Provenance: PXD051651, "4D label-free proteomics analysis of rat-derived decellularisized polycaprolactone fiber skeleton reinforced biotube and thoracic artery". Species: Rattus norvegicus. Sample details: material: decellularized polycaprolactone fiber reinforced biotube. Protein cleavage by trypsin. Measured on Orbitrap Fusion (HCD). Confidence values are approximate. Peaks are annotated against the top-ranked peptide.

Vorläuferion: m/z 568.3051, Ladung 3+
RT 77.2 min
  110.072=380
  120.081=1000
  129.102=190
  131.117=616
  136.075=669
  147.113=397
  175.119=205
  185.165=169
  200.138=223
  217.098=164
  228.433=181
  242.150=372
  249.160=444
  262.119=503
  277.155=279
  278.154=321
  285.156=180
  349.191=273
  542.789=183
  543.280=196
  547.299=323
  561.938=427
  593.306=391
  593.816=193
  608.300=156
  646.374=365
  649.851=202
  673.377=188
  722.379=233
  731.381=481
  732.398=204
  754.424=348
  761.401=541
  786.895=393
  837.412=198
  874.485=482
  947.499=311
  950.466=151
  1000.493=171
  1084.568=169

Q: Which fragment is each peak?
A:
m/z 147.113: y1+ +K
m/z 278.154: y2+ +M
m/z 349.191: y3+ +A
m/z 947.499: y8+
m/z 1084.568: y9+ +H
m/z 542.789: y9++
m/z 593.306: y10++ +T
m/z 649.851: y11++ +L
m/z 731.381: y12++ +Y
m/z 242.150: b2+ +LQ
m/z 129.102: y1-H2O+
m/z 722.379: y12-H2O++
m/z 786.895: y13-NH3++
m/z 110.072: imm. H
m/z 136.075: imm. Y

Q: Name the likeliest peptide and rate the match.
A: LQYLTHADWIIAMK, 0.99

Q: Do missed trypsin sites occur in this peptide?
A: None.